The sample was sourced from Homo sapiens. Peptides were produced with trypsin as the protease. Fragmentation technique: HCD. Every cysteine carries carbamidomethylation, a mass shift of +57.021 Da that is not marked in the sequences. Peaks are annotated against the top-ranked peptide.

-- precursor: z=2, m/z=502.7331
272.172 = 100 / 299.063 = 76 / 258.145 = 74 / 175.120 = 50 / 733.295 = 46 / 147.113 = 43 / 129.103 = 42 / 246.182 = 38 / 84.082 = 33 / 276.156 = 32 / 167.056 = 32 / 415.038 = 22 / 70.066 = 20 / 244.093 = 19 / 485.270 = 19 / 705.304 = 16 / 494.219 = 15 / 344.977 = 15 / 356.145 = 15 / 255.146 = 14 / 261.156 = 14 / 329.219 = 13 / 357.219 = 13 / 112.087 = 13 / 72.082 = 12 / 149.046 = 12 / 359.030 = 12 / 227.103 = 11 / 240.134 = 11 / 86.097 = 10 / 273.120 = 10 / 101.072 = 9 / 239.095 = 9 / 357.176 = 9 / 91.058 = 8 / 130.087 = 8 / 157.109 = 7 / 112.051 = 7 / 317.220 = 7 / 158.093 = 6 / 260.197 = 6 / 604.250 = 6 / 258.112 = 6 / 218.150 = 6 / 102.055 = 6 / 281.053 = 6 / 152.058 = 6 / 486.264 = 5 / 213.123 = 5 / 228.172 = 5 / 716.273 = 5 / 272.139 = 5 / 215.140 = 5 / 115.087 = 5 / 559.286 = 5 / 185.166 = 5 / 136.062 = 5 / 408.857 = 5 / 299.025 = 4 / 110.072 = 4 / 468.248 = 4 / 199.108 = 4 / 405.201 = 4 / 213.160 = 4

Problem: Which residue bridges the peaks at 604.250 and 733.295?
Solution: The spacing comes out at 129.045. That corresponds to glutamate (E), residue mass 129.043.

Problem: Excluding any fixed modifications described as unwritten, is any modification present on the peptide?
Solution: No, nothing to report.

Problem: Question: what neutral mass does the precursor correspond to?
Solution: The m/z less the proton mass (1.00728), all multiplied by 2, is 1003.452 Da.

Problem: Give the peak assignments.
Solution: 175.120 = y1; 272.172 = y2; 559.286 = y5; 604.250 = b5; 733.295 = b6; 157.109 = y1-H2O; 158.093 = y1-NH3; 255.146 = y2-NH3; 716.273 = b6-NH3; 705.304 = a6; 494.219 = precursor-NH3++; 70.066 = Imm-P; 102.055 = Imm-E; 112.087 = Imm-R-NH3

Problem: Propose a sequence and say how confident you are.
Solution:
* RCESAEPR (95%)